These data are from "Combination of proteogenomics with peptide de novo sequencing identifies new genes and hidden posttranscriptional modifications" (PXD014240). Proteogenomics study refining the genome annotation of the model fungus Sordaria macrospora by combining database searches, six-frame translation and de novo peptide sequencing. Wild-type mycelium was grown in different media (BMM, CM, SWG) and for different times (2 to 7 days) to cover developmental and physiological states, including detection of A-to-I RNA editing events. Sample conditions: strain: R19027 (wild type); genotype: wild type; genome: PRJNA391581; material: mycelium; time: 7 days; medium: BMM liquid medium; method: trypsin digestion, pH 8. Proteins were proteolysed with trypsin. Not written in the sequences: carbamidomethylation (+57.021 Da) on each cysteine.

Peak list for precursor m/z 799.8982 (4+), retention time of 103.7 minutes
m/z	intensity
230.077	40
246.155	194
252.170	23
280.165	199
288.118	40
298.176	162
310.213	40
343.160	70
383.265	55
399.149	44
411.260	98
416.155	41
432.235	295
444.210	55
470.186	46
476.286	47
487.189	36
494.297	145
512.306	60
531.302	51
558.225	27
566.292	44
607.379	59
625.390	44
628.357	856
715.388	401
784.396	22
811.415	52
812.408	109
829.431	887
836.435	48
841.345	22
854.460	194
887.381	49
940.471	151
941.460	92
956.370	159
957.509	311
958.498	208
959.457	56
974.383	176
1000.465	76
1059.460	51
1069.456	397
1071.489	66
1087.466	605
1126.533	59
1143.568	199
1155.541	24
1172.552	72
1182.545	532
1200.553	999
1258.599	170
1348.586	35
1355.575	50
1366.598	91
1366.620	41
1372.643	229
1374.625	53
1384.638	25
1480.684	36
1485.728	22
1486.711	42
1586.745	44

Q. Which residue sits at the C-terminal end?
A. R, arginine.

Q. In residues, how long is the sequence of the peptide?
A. 28 residues.

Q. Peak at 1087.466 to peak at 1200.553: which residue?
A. The separation is 113.087, consistent with leucine or isoleucine (L/I) at residue mass 113.084.

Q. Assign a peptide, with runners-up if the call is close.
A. EASEAFSHDLLPSLLTLNDWQNSPVWAR
Chance of being right: 0.99

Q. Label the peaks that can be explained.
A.
ND internal 230.08
y2 246.16
LPS-H2O internal 280.17
b3 288.12
LPS internal 298.18
LND internal 343.16
b4-H2O 399.15
LLPS internal 411.26
NDW internal 416.16
y3 432.24
TLND internal 444.21
b5-H2O 470.19
PSLLT internal 512.31
y4 531.30
PSLLTL internal 625.39
y5 628.36
y6 715.39
y7-H2O 811.42
y7-NH3 812.41
y7 829.43
b8-H2O 841.35
y8-NH3 940.47
b9-H2O 956.37
b9 974.38
b10-H2O 1069.46
b10 1087.47
y9-NH3 1126.53
y9 1143.57
a11 1172.55
b11-H2O 1182.55
b11 1200.55
y10 1258.60
b13-H2O 1366.62
y11 1372.64
b13 1384.64
y12 1485.73